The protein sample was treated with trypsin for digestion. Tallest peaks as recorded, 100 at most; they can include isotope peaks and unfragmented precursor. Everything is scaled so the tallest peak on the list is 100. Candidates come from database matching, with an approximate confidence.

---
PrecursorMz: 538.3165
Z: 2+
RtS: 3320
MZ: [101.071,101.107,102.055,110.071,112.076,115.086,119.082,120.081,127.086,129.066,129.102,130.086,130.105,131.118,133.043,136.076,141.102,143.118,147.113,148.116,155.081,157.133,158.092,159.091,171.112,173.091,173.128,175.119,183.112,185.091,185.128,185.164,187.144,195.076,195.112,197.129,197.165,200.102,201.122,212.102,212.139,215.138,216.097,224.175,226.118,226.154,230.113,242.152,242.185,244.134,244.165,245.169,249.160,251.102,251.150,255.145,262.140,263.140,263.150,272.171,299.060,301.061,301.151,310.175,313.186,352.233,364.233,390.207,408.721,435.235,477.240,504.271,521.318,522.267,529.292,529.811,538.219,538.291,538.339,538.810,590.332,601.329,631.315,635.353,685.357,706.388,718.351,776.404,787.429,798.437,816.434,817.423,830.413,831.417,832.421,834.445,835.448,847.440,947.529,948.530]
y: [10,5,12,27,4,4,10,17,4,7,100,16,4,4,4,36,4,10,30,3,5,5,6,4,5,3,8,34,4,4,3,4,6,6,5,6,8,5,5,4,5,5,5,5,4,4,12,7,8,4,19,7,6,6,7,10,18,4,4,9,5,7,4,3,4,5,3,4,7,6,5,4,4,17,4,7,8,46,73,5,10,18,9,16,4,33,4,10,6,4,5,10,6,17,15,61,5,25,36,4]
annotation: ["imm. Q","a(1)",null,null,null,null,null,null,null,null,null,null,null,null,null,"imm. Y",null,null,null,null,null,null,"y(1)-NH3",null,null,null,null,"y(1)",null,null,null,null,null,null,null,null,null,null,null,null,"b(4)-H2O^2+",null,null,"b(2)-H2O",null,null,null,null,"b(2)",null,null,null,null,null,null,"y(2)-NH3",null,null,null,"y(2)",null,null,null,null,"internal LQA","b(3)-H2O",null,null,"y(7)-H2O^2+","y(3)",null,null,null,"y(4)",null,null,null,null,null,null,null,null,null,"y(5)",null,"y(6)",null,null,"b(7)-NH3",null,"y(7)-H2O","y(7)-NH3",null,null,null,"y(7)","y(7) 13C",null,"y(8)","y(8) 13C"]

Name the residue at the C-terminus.
Arginine [R].

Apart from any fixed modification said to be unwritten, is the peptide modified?
No modifications to list.

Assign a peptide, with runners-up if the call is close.
* KLQALSYPR (99%)

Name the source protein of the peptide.
Isoform 2 of Butyrophilin-like protein 10 (Btnl10, Q9JK39-2), residues 400 to 408.

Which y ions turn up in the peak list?
y1, y2, y3, y4, y5, y6, y7 and y8.

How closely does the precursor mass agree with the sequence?
The theoretical value, m/z 538.3166, yields a relative error of -0.1 ppm.